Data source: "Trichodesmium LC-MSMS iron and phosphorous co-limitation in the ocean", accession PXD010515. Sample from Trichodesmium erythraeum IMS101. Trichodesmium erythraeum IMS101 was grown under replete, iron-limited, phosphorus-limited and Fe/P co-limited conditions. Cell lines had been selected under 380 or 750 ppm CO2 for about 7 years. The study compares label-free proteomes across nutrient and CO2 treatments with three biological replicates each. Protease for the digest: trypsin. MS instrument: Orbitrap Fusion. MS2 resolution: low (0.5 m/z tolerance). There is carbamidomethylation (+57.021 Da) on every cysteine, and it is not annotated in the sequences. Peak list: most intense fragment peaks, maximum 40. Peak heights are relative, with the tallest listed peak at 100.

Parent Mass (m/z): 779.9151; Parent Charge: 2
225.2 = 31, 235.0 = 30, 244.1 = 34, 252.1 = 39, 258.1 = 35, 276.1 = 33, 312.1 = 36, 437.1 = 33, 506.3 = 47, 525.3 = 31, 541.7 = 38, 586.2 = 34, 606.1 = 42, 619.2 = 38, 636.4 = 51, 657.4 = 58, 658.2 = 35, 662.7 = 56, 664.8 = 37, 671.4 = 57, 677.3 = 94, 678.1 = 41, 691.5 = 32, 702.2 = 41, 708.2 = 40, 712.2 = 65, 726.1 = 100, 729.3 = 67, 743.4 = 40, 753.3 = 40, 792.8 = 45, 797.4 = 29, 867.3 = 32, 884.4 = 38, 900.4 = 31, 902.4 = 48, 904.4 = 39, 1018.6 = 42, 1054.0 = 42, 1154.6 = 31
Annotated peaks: 225.2: b2; 312.1: b3; 506.3: b5-H2O; 657.4: y6; 797.4: b7-H2O; 902.4: b8
Plausible peptides:
1) HSSLVQYSPTALQK: 0.90
Chemical formula: C69H111N19O22
Precursor error: +0.3 ppm
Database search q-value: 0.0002
Protein: Histidinol dehydrogenase (hisD, Q110G8)
Protein positions: 391-404
Species: Trichodesmium erythraeum
Neutral mass: 1557.816 Da
Residues whose order the peaks leave open: H1-S2, L4-S8, P9-K14